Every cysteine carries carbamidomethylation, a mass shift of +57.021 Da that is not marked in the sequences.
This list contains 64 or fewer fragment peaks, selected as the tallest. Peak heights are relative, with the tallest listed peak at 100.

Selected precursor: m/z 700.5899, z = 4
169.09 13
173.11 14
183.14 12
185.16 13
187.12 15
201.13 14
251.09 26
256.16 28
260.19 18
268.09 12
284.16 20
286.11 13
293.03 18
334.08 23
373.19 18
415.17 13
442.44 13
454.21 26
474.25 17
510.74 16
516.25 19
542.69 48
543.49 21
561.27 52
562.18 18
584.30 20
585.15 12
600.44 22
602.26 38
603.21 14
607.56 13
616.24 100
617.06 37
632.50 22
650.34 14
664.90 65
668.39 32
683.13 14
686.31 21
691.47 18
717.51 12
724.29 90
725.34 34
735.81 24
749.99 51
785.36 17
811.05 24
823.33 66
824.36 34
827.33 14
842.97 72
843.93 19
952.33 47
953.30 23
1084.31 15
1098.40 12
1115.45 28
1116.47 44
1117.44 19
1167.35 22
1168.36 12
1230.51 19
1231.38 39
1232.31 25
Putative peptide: VTHM[Oxidation]M[Oxidation]IHSDFPAVADYEVYSTLLK, 0.95
Theoretical neutral mass: 2798.3295 Da
Intensity explained: 55%
Bonds covered: 14 of 23
Residues the ladder does not order: V1-T2, H3-D9, A12-V13, L23-K24
Peak identities: 187.12 y3++, 201.13 b2+, 260.19 y2+, 373.19 y3+, 474.25 y4+, 542.69 b9++, 561.27 y5+, 562.18 y5+ isotope, 616.24 b10++, 664.90 b11++, 724.29 y6+, 725.34 y6+ isotope, 749.99 b13++, 785.36 b14++ or y14++, 823.33 y7+, 824.36 y7+ isotope, 842.97 b15++, 952.33 y8+, 953.30 y8+ isotope, 1084.31 b9+, 1098.40 y9-NH3+, 1115.45 y9+, 1230.51 y10+, 1231.38 b10+, 1232.31 b10+ isotope

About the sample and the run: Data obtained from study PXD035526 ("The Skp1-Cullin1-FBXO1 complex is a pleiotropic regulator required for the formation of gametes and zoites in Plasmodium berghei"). The material is from Plasmodium berghei anka. Experimental condition: strain: ANKA; extract: anti-HA co-immunoprecipitation. Low-resolution MS/MS; allow 0.5 m/z on fragment masses.